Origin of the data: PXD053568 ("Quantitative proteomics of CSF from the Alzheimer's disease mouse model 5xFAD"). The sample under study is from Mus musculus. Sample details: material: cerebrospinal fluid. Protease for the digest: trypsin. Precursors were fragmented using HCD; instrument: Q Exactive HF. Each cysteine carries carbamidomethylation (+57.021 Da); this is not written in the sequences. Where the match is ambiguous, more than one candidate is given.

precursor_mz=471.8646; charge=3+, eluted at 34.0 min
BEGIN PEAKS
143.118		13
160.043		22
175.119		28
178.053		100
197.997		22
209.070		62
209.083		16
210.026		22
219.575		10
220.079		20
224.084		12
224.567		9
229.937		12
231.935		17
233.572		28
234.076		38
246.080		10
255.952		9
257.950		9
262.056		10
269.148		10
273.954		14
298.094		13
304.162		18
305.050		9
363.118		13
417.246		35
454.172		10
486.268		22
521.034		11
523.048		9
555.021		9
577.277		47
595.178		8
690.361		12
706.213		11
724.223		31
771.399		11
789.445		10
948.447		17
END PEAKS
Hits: none found
Measured neutral mass: 1412.572 Da